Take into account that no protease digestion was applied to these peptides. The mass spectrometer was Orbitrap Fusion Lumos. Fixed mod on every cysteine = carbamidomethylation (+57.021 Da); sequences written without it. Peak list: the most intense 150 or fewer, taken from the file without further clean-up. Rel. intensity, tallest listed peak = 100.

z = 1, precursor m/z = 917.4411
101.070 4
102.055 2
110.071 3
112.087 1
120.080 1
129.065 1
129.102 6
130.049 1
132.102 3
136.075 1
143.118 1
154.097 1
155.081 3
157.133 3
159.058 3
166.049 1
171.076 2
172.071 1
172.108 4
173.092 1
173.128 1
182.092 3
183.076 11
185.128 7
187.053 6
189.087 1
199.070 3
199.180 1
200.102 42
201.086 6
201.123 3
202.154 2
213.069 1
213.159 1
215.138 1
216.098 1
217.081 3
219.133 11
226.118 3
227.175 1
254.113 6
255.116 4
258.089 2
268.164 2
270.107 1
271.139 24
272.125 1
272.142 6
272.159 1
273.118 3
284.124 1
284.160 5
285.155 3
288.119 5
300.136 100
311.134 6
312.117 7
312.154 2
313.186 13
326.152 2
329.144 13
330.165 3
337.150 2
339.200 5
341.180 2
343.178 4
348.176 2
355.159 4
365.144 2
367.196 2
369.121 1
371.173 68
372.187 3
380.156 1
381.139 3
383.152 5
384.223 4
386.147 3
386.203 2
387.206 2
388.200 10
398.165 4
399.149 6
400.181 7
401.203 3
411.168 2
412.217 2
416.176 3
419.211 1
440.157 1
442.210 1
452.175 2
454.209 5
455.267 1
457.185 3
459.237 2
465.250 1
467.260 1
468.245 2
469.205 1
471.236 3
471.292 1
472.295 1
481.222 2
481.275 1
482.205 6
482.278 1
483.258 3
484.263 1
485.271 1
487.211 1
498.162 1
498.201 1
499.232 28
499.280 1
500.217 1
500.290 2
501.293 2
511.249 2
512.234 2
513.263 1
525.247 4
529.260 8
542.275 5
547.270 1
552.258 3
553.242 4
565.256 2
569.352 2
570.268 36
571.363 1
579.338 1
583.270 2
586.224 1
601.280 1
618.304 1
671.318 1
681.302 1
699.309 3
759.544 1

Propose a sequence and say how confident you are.
PMAAQAESL
Reliability: 99%
Could also be: nothing close

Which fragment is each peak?
101.070 imm. Q, 102.055 imm. E, 132.102 y1, 172.108 int. AQ-CO, 173.092 int. AE-CO, 183.076 int. AE-H2O, 189.087 int. ES-CO, 199.070 int. ES-H2O, 200.102 int. AQ, 201.086 int. AE, 201.123 y2-H2O, 217.081 int. ES, 219.133 y2, 270.107 int. AES-H2O, 271.139 int. AAQ, 272.142 int. AAQ+i, 288.119 int. AES, 300.136 b3, 311.134 int. QAE-H2O, 329.144 int. QAE, 330.165 y3-H2O, 343.178 a4, 348.176 y3, 371.173 b4, 400.181 int. AQAE, 401.203 y4-H2O, 416.176 int. QAES, 419.211 y4, 471.236 a5, 481.222 b5-H2O, 482.205 b5-NH3, 499.232 b5, 529.260 y5-H2O, 542.275 a6, 547.270 y5, 552.258 b6-H2O, 553.242 b6-NH3, 570.268 b6, 601.280 y6-NH3, 618.304 y6, 671.318 a7, 681.302 b7-H2O, 699.309 b7

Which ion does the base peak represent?
The signal at m/z 300.136 is annotated b3: the first 3 residues (PMA), charge 1+.

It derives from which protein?
23S rRNA (Guanosine(2251)-2'-O)-methyltransferase RlmB (rlmB, A0A9P1LET5, Mycobacterium tuberculosis), residues 282 to 290; number of other genes with the same peptide: 2.

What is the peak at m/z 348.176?
m/z 348.176 is y3: the last 3 residues (ESL), charge 1+.

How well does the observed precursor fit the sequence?
The m/z should be 917.4397 in theory, so the error is +1.5 ppm.